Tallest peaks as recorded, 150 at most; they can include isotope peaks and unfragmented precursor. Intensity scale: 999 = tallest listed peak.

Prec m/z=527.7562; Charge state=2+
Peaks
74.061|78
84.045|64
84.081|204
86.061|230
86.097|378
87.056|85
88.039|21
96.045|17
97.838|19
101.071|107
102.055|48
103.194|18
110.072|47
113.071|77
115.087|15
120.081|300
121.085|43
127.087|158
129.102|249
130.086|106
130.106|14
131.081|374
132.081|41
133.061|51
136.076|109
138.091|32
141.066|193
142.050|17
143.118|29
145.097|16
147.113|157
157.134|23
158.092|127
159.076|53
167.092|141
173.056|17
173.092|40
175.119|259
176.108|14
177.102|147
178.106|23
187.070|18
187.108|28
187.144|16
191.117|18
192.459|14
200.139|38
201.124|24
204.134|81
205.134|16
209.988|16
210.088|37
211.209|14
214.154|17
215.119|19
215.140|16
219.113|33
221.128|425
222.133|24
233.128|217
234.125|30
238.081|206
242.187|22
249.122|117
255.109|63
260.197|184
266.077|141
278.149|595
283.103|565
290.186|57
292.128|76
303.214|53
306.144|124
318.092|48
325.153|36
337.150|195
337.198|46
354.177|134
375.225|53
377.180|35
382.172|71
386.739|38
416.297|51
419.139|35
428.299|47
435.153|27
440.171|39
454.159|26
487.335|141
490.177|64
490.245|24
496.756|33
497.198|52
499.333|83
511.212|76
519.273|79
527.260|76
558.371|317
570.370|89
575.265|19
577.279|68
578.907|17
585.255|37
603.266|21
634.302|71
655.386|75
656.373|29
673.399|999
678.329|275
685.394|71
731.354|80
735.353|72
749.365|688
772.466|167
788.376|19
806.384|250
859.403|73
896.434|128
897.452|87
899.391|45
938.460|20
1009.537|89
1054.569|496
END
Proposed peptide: (+57.02)-TFATSDDLK (confidence 75%)
Ions assigned: 74.061 is T immonium | 84.081 is K-NH3 immonium | 86.097 is L/I immonium | 88.039 is D immonium | 120.081 is F immonium | 121.085 is F immonium 13C | 129.102 is y1-H2O | 130.086 is y1-NH3 | 130.106 is y1-H2O 13C | 131.081 is a1 | 147.113 is y1 | 159.076 is b1 | 242.187 is y2-H2O | 260.197 is y2 | 278.149 is a2 | 306.144 is b2 | 318.092 is SDD internal | 375.225 is y3 | 377.180 is b3 | 419.139 is TSDD internal | 490.245 is y4 | 577.279 is y5 | 678.329 is y6 | 731.354 is y7-H2O | 749.365 is y7 | 896.434 is y8

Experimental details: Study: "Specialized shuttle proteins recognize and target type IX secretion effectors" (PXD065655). Sample: Flavobacterium johnsoniae. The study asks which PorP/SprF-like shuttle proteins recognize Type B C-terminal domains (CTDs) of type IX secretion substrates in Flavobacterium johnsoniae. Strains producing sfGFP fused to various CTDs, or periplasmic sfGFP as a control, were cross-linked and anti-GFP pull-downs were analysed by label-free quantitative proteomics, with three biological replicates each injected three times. The sample: strain: CJ1827 (streptomycin-resistant derivative of ATCC 17061); material: cell lysate; medium: Casitone Yeast Extract (CYE); extract: anti-GFP co-immunoprecipitation after DSSO cross-linking. The digestion used trypsin. Which instrument? Q Exactive Plus. Fragment m/z values are singly charged equivalents where a charge could be assigned, and as recorded otherwise.